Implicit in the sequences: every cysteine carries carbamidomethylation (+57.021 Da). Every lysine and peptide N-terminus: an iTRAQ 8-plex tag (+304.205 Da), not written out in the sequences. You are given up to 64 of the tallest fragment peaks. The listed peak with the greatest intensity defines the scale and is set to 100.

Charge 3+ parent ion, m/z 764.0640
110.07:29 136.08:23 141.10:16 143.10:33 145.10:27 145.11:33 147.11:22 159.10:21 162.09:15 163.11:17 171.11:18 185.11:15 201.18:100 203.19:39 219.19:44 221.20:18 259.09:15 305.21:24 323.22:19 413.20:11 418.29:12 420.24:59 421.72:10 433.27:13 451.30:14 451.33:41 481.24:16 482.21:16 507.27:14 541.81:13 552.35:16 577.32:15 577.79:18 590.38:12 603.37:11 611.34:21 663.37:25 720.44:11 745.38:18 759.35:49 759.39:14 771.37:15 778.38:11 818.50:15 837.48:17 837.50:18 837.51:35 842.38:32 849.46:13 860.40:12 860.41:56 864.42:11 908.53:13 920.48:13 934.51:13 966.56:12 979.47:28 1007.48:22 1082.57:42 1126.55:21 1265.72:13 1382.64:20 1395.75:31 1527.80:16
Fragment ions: 451.33 = y1 | 837.50 = y5 | 908.53 = y6 | 420.24 = b1 | 507.27 = b2 | 759.35 = b4 | 860.41 = b5 | 1007.48 = b6 | 1382.64 = b9 | 1265.72 = y9-H2O | 842.38 = b5-H2O | 979.47 = a6 | 110.07 = immonium H
Proposed peptide: DSHDTFFLDAPSTTK
Estimated confidence: very high
Chemical formula: C88[13C]14H156N24[15N]2O33
Precursor mass error: -1.6 ppm
Intensity explained: 27%
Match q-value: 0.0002
Precursor neutral mass: 2289.170 Da
Order taken from the database: H3-D4, F7-D9, P11-T14

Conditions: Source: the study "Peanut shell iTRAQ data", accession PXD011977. Species sampled: Arachis hypogaea. The peptides result from digestion with trypsin. Instrument used: TripleTOF 5600.